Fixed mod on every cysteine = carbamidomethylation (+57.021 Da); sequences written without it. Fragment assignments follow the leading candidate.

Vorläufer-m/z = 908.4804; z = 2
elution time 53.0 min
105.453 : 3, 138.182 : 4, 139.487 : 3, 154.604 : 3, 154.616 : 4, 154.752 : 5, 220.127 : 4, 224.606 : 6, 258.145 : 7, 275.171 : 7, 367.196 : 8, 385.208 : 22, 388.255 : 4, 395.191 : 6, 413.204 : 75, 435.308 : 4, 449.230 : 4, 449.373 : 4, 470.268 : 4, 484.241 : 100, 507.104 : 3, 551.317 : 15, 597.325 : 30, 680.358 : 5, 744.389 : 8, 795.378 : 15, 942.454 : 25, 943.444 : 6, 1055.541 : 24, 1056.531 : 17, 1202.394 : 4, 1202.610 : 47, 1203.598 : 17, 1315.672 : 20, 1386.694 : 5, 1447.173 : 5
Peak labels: 275.171: y2 +QK; 388.255: y3 +L; 551.317: y4 +Y; 680.358: y5 +E; 795.378: y6 +D; 942.454: y7 +F; 1055.541: y8 +L; 1202.610: y9 +F; 258.145: y2-NH3; 413.204: b4-NH3; 484.241: b5-NH3; 597.325: b6-NH3; 744.389: b7-NH3
Best candidate: QTSLALFLFDEYLQK
Match probability: 99%
Monoisotopic mass: 1814.9455 Da; Error: +0.4 ppm; Intensity explained: 69%; Source protein: Ferritin (ANN_18295, A0ABQ8SPC1); Protein's organism: Periplaneta americana; Measured neutral mass: 1814.946 Da; Residues whose order the peaks leave open: Q1-L6, Q14-K15

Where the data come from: The sample originates from Periplaneta americana. Brain lysate in urea/thiourea buffer, TCEP/DTT reduction, trypsin digestion, desalting; EASY-nLC 1200 with PepMap C18 50 cm column, 60 min gradient; Q Exactive Plus Orbitrap, m/z 350-2000. Recorded for this sample: material: brain tissue; treatment: commercial pesticide (Laxman Rekha). Digestion enzyme: trypsin. The spectra were recorded with HCD fragmentation.